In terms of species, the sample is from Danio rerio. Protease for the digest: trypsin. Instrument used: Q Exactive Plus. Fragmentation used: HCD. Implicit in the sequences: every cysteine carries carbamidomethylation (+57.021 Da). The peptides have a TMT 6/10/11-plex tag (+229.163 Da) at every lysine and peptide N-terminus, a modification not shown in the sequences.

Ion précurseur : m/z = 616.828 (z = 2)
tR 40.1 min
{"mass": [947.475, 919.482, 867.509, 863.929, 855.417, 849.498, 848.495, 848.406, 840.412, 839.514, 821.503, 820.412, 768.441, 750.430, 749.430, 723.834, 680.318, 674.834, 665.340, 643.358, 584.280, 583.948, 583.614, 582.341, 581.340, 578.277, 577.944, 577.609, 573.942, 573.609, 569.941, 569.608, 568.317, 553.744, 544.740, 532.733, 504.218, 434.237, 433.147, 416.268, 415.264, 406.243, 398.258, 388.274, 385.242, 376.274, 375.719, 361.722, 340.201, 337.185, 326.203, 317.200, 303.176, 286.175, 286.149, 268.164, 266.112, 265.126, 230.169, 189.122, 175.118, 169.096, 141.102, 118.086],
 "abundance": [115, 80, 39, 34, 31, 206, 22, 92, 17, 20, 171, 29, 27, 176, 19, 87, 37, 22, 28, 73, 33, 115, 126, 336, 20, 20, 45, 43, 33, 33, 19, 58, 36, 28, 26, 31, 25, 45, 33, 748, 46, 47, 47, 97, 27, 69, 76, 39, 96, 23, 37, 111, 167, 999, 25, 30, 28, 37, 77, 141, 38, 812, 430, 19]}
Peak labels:
y1 +V: 118.09
y2 +A: 189.12
y3 +P: 286.18
y4 +V: 385.24
b1 +S: 317.20
b2 +V: 416.27
b4 +PS(+79.97): 680.32
b6 +PA: 848.41
b7 +V: 947.48
y3-H2O: 268.16
b2-H2O: 398.26
b4-H3PO4: 582.34
b6-H3PO4: 750.43
b7-H3PO4: 849.50
a2: 388.27
a6: 820.41
a7: 919.48
PA-CO internal: 141.10
PA internal: 169.10
PS(+79.97)PA internal: 433.15
intact tag: 230.17
Assignment: SVPS(+79.97)PAVPAV
Probability: 99%
Elemental formula: C50[13C]4H91N11[15N]O18P; Calculated monoisotopic mass: 1231.6416 Da; Intensity explained: 69%; Cleavages seen: 7 of 9; Protein: Polyadenylate-binding protein 1A (pabpc1a, F1QB54); Protein's organism: Danio rerio; Order not shown by the fragments: P3-S4, P5-A6